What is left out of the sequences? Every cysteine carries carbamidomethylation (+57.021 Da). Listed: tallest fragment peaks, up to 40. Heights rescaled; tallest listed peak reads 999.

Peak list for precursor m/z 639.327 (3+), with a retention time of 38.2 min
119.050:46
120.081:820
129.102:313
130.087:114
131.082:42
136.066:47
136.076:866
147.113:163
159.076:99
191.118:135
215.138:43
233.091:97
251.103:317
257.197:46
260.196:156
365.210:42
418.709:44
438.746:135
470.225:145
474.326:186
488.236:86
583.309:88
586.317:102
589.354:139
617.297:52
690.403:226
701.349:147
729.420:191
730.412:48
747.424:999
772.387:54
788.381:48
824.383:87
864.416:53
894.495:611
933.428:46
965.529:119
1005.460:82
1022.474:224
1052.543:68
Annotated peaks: imm(F) at 120.081; b2^2 at 129.102; y1-17 at 130.087; int. SA-28 at 131.082; imm(Y) at 136.076; y1 at 147.113; int. SA at 159.076; int. TL at 215.138; int. YS-18 at 233.091; int. YS at 251.103; b2 at 257.197; y2 at 260.196; y7-18^2 at 365.210; y8-18^2 at 438.746; y4 at 474.326; b5 at 586.317; y5 at 589.354; y6 at 690.403; b6 at 701.349; y7-18 at 729.420; y7 at 747.424; b7 at 864.416; y8 at 894.495; b8-18 at 933.428; y9 at 965.529; b9-17 at 1005.460; b9 at 1022.474
Hits:
1. KKEEADYSAFGTDTLIK (very high, 99%)
Calculated monoisotopic mass: 1914.9575 Da | Backbone bonds with an ion: 12 of 16 | From protein: Partitioning defective 6 homolog beta (PARD6B, Q9BYG5) | Species: Homo sapiens

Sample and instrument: Sample organism: Homo sapiens. Fragmentation by HCD.